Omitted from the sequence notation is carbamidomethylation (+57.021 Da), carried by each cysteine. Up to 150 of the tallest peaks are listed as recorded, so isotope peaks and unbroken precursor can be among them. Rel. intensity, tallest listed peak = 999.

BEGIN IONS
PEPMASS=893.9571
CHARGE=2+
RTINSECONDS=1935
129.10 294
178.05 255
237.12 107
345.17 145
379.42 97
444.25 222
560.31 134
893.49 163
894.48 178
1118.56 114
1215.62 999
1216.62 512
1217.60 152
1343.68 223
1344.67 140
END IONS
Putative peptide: TDKVQPMEANIASVQR [90%]
Modified residues: none
Calculated mass: 1785.9043 Da
Precursor mass error: -2.6 ppm
Intensity explained: 67%
Order not shown by the fragments: T1-K3, M7-I11, A12-R16
Peak annotations:
mz,ion
560.31,y5
1118.56,y10
1215.62,y11
1343.68,y12
345.17,b3
444.25,b4
1216.62,y11 13C
1344.67,y12 13C

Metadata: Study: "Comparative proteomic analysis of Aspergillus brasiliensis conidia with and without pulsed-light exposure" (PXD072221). Sample: Aspergillus brasiliensis CBS 101740. Recorded for this sample: strain: CBS 101740; material: conidia; treatment: untreated control; dose: 0 J/cm2. Proteins were cut into peptides with trypsin. Instrument of acquisition: Q Exactive HF.